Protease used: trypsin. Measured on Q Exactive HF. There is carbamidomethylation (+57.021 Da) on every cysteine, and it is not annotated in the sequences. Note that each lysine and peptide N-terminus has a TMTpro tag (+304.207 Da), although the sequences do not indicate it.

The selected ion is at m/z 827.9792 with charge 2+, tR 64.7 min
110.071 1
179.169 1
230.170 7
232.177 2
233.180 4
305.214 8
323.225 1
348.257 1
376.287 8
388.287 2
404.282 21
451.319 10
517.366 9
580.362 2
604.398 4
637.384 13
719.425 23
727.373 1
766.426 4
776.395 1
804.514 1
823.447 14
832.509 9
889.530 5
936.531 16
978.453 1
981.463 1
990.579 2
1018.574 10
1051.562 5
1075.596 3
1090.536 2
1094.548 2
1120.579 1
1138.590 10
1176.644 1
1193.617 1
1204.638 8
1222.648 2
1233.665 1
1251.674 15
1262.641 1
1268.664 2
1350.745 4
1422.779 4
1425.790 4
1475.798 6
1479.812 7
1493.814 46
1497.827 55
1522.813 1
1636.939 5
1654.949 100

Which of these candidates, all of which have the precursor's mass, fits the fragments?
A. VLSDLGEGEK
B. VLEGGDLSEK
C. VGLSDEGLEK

Candidate A. How many b and y ions match? 18 for A, 8 for B and 6 for C.

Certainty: 0.99
Fragment matches: 305.21 = intact tag, 376.29 = a1, 404.28 = b1, 451.32 = y1, 517.37 = b2, 580.36 = y2, 604.40 = b3, 637.38 = y3, 719.43 = b4, 766.43 = y4, 804.51 = a5, 823.45 = y5, 832.51 = b5, 889.53 = b6, 936.53 = y6, 990.58 = a7, 1018.57 = b7, 1051.56 = y7, 1075.60 = b8, 1120.58 = y8-H2O, 1138.59 = y8, 1176.64 = a9, 1204.64 = b9, 1233.67 = y9-H2O, 1251.67 = y9, 1654.95 = prec